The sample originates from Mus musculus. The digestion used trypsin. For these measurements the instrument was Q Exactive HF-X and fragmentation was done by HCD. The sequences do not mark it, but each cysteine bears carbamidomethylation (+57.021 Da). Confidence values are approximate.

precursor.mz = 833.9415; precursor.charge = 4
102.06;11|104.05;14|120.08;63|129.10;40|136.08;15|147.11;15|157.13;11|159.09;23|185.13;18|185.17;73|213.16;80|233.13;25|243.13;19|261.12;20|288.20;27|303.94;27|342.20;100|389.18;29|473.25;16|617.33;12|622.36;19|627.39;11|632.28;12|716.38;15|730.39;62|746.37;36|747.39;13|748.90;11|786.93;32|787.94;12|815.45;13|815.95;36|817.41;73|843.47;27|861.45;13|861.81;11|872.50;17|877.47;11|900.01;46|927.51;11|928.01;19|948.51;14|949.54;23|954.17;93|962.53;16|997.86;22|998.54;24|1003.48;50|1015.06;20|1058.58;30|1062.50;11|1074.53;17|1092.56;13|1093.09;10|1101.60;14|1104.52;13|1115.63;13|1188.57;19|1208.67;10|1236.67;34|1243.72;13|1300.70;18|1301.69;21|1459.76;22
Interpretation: VLEMPYQGGELSMVILLPKDIEDESTGLKK
Match probability: 0.99
PTMs: none
Share of listed intensity explained: 56%
Cleavages seen: 15 of 29
From protein: Leukocyte elastase inhibitor A (Serpinb1a, Q9D154)
Position in protein: 216-245
Measured neutral mass: 3331.737 Da
Residues whose order the peaks leave open: V1-L2, P5-Y6, G8-E10, P18-E22, D23-K29
Peak labels: b3 at 342.20; y26 3+ at 954.17; b2 at 213.16; a2 at 185.17; y13 2+ at 730.39; y16 2+ at 900.01; y1-H2O at 129.10; y23 2+ at 1236.67; y14 2+ at 786.93; y19 2+ at 1058.58; int(PYQ) at 389.18; y15 2+ at 843.47; int(PY-CO) at 233.13; y17 2+ at 949.54; y13 at 1459.76; y27 3+ at 997.86; int(PY) at 261.12; y18 2+ at 1015.06; int(LE) at 243.13; y24 2+ at 1300.70; b4 at 473.25; immonium Y at 136.08; y1 at 147.11; immonium M at 104.05; y10-H2O at 1101.60; b10 at 1104.52; y8 at 877.47; immonium E at 102.06